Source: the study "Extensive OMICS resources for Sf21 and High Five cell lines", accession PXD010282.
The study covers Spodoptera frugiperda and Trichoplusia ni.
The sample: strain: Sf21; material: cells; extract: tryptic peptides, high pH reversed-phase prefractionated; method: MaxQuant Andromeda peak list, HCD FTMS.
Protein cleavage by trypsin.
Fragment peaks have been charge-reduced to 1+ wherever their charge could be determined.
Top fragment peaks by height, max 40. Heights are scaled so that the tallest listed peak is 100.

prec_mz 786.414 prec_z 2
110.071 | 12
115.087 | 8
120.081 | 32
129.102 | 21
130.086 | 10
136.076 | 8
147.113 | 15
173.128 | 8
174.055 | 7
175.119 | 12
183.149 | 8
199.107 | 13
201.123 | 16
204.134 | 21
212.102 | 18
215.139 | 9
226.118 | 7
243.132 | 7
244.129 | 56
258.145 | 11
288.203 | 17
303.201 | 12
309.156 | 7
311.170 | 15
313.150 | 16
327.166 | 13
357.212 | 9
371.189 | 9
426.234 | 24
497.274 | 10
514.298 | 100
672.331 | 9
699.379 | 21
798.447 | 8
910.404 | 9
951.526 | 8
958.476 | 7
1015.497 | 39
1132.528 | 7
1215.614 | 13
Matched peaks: 147.113 (y1), 204.134 (y2), 303.201 (y3), 514.298 (y5), 699.379 (y7), 798.447 (y8), 958.476 (y9), 1015.497 (y10), 1215.614 (y12), 244.129 (b3), 357.212 (b4), 129.102 (y1-H2O), 130.086 (y1-NH3), 497.274 (y5-NH3), 226.118 (b3-H2O), 426.234 (b5-H2O), 173.128 (LS-CO internal), 201.123 (LS internal), 212.102 (PN internal), 258.145 (SIG internal), 311.170 (PNV internal)
Putative peptide: SGVLSIGC(+57.02)VGQPNVGK
Match confidence: 99%
Molecular formula: C66H114N20O22S
Intensity explained: 68%
Bond coverage: 10 of 15
Precursor neutral mass: 1570.813 Da
Order not shown by the fragments: S1-V3, S5-I6, G10-Q11, P12-N13